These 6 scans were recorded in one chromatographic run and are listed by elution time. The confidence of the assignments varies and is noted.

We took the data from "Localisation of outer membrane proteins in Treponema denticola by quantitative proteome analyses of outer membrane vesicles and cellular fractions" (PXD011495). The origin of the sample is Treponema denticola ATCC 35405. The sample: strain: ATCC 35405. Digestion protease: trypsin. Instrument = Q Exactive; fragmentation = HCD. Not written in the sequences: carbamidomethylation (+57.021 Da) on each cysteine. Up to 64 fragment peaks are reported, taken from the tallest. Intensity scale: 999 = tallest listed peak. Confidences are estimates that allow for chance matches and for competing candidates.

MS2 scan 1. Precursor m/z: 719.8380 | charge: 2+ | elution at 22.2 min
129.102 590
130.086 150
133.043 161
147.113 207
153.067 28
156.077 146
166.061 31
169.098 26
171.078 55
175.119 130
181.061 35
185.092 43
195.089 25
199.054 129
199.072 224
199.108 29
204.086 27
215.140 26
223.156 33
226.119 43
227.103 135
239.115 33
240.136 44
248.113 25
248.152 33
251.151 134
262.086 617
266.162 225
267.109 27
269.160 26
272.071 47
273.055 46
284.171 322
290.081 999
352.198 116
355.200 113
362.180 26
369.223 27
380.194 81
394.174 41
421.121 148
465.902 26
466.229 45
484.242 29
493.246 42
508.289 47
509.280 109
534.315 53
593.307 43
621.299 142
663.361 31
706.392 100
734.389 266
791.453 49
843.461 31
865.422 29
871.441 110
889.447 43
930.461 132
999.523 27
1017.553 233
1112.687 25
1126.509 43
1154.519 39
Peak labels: y1 +K 147.11, y2 +H 284.17, y4 +HI 534.32, y5 +E 663.36, y6 +K 791.45, y8 +PE 1017.55, y8^2+ 509.28, b2 +CE 290.08, b3 +M 421.12, y1-H2O 129.10, y1-NH3 130.09, y2-H2O 266.16, b2-H2O 272.07, a1 133.04, a2 262.09, internal PE-CO 199.11, internal HI-CO 223.16, internal PE 227.10, internal EH-CO 239.12, internal HI 251.15, internal EH 267.11, internal PEK 355.20, internal EHI-H2O 362.18, internal EHI 380.19, internal PEKE 484.24, internal KEHI 508.29, internal PEKEH 621.30, internal PEKEHI 734.39
Peptide call: CEMPEKEHIHK via the M+1 peak
Match confidence: 99%
Chemical formula: C60H96N18O19S2

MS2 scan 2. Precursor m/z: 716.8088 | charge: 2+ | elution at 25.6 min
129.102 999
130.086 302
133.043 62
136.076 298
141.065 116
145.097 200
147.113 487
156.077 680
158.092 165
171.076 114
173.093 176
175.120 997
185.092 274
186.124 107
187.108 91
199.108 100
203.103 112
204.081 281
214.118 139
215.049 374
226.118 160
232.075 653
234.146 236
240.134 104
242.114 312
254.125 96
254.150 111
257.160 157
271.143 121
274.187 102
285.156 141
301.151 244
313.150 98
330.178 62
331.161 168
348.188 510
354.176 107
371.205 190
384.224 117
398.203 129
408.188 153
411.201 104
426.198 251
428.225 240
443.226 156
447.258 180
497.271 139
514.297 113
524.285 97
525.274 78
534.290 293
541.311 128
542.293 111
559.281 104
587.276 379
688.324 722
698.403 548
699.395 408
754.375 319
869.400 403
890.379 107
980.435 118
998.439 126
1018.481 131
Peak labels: y1 +K 147.11, y2 +S 234.15, y3 +N 348.19, y4 +V 447.26, y5 +S 534.29, y7 +GY 754.38, y8 +D 869.40, y9 +E 998.44, b2 +AC 232.08, y1-H2O 129.10, y1-NH3 130.09, y3-H2O 330.18, y3-NH3 331.16, y8-H2O^2+ 426.20, y9-H2O 980.44, a2 204.08, internal SVN 301.15, immonium C(cam) 133.04, immonium Y 136.08
Peptide call: ACTTEDGYSVNSK via the M+1 peak
Match confidence: 99%
Chemical formula: C57H90N16O25S

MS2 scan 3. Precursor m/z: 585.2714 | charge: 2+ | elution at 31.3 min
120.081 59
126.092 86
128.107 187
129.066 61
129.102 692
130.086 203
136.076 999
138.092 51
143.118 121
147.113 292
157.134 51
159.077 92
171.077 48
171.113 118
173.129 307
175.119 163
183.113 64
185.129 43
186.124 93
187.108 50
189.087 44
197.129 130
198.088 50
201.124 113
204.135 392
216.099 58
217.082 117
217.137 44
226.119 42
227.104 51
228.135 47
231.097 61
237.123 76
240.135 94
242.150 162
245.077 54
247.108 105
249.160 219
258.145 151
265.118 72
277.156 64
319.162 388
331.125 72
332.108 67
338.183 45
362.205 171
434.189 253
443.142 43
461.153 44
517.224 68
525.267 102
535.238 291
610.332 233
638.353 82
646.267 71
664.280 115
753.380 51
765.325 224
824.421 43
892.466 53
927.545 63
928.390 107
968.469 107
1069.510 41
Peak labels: y1 +K 147.11, y2 +G 204.14, y3 +D 319.16, y4 +N(deam) 434.19, y5 +T 535.24, y6 +E 664.28, y7 +T 765.33, y8 +Y 928.39, b2 +AG 129.07, b3 +L 242.15, y1-H2O 129.10, y1-NH3 130.09, y2-H2O 186.12, y2-NH3 187.11, y5-H2O 517.22, y6-H2O 646.27, internal GL-CO 143.12, internal GL 171.11, internal TN(deam)-CO 189.09, internal TN(deam) 217.08, internal TE 231.10, internal YT-CO 237.12, internal YT-H2O 247.11, internal LY-CO 249.16, internal YT 265.12, internal LY 277.16, internal TN(deam)D 332.11, internal ETN(deam)D 461.15, immonium Y 136.08
Peptide call: AGLYTETN(deam)DGK
Match confidence: 99%
Chemical formula: C49H76N12O21
Precursor error: +2.9 ppm

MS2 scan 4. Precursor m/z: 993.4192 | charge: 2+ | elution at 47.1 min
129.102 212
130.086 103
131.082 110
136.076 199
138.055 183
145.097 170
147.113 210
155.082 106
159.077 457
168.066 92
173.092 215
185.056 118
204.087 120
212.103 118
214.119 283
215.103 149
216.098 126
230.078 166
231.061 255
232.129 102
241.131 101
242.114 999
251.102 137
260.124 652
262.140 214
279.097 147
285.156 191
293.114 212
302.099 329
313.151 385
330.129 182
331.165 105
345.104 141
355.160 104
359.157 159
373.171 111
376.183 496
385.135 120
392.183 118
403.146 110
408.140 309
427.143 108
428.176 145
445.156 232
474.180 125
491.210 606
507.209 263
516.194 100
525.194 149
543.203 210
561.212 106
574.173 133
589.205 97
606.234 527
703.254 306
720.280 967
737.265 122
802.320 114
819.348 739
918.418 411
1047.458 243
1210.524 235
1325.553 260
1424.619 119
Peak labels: y1 +K 147.11, y2 +D 262.14, y3 +N 376.18, y4 +D 491.21, y5 +D 606.23, y6 +N 720.28, y7 +V 819.35, y8 +V 918.42, y9 +E 1047.46, y10 +Y 1210.52, y11 +D 1325.55, y12 +V 1424.62, b2 +TG 159.08, b3 +T 260.12, b4 +A 331.17, b6 +DD 561.21, y1-H2O 129.10, y1-NH3 130.09, y3-NH3 359.16, y4-NH3 474.18, y5-NH3 589.21, y6-NH3 703.25, y7-NH3 802.32, b3-H2O 242.11, b4-H2O 313.15, b5-H2O 428.18, b6-H2O 543.20, a2 131.08, a3 232.13, internal TA-CO 145.10, internal TA-H2O 155.08, internal TA 173.09, internal VN 214.12, internal DV 215.10, internal ND 230.08, internal DD 231.06, internal DY-CO 251.10, internal DY 279.10, internal YE 293.11, internal ADD 302.10, internal DDV 330.13, internal NDD 345.10, internal YEV 392.18, internal TADD 403.15, internal DYE 408.14, internal DDVD 445.16, internal VDYE 507.21, immonium Y 136.08
Peptide call: TGTADDVDYEVVNDDNDK via the M+1 peak
Match confidence: 99%
Chemical formula: C80H121N21O38

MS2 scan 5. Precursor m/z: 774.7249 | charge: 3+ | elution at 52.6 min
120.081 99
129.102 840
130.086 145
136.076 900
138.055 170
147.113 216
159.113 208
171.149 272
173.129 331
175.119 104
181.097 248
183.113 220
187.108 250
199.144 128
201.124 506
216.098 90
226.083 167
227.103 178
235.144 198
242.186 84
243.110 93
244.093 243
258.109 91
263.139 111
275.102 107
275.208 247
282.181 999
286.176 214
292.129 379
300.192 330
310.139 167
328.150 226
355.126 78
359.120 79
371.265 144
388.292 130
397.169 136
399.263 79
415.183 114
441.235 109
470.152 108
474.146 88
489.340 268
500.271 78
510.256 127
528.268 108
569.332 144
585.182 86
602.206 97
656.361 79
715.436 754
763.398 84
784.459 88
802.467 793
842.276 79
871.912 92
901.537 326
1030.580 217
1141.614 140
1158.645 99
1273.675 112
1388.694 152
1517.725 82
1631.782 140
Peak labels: y1 +K 147.11, y2 +K 275.21, y3 +L 388.29, y4 +T 489.34, y6 +PE 715.44, y7 +S 802.47, y8 +V 901.54, y9 +E 1030.58, y10 +Q 1158.65, y11 +D 1273.68, y12 +D 1388.69, y13 +E 1517.73, y14 +N 1631.78, b2 +LS 201.12, b3 +V 300.19, b4 +V 399.26, y1-H2O 129.10, y1-NH3 130.09, y3-NH3 371.27, y7-H2O 784.46, y10-NH3 1141.61, y15-NH3^2+ 871.91, b2-H2O 183.11, b3-H2O 282.18, a2 173.13, internal SV-CO 159.11, internal VV-CO 171.15, internal SV 187.11, internal VV 199.14, internal NE-CO 216.10, internal NE-H2O 226.08, internal PE 227.10, internal VY-CO 235.14, internal LK 242.19, internal QN 243.11, internal NE 244.09, internal QE 258.11, internal VY 263.14, internal SVV 286.18, internal YQ 292.13, internal PET-H2O 310.14, internal PET 328.15, internal NED 359.12, internal SPET 415.18, internal PETL 441.24, internal NEDD 474.15, internal PETLK 569.33, immonium Y 136.08
Peptide call: LSVVYQNEDDQEVSPETLKK via the M+1 peak
Match confidence: 99%
Chemical formula: C100H161N25O38

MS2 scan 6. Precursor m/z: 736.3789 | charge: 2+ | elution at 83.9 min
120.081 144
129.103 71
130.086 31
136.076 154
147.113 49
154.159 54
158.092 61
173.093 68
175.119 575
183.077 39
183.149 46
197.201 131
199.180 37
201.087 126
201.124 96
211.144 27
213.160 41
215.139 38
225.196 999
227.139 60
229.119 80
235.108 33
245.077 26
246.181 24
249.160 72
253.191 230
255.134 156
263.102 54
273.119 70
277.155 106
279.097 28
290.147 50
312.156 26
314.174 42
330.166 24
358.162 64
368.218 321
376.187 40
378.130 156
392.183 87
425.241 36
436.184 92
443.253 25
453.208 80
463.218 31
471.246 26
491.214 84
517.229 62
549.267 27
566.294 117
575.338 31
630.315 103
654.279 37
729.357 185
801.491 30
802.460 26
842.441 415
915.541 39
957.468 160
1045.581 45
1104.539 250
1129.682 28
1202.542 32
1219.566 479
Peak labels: y1 +R 175.12, y2 +D 290.15, y3 +Y 453.21, y4 +L 566.29, y5 +Y 729.36, y6 +L 842.44, y7 +D 957.47, y8 +F 1104.54, y9 +D 1219.57, b2 +(+26)-IL 253.19, b3 +D 368.22, b5 +FD 630.32, y1-NH3 158.09, y2-NH3 273.12, y3-NH3 436.18, y4-NH3 549.27, y9-NH3 1202.54, a2 225.20, internal LD-CO 201.12, internal LD 229.12, internal DF-CO 235.11, internal LY-CO 249.16, internal DF 263.10, internal LY 277.16, internal YD 279.10, internal LDF 376.19, internal DFD 378.13, internal DLY 392.18, internal LDFD 491.21, immonium F 120.08, immonium Y 136.08
Peptide call: (+26)-ILDFDLYLYDR
Match confidence: 80%